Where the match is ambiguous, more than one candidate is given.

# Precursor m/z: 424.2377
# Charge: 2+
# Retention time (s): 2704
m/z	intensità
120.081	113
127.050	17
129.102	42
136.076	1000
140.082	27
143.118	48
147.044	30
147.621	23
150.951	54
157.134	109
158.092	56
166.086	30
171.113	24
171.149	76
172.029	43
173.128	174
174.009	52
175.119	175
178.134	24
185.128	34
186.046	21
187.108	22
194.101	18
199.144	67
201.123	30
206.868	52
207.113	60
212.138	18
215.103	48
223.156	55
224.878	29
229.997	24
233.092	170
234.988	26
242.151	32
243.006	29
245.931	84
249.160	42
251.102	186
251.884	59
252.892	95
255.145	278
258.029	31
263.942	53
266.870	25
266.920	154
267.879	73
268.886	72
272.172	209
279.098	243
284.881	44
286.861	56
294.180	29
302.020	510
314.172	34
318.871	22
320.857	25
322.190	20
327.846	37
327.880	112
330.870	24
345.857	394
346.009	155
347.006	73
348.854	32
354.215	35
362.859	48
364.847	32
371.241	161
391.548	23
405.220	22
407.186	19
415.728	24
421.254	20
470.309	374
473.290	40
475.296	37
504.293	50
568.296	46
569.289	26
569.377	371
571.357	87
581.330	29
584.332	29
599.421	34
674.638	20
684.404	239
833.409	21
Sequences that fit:
- YDVVVPR [confident]
Chemical formula: C39H62N10O11; Calculated monoisotopic mass: 846.4600 Da; Precursor mass error: +1.1 ppm; Intensity explained: 46%; Source protein: Dynein (PTSG_09935, F2UNK1)
Labelled peaks:
Y immonium	136.076
y1-NH3	158.092
VV-CO internal	171.149
y1	175.119
DV-CO internal	187.108
VV internal	199.144
DV internal	215.103
a2	251.102
y2-NH3	255.145
y2	272.172
b2	279.098
DVV internal	314.172
y3-NH3	354.215
y3	371.241
p-NH3²⁺	415.728
y4	470.309
y5	569.377
y6	684.404

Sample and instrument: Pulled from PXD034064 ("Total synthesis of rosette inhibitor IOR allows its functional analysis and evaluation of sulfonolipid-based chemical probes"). Proteins were digested with trypsin.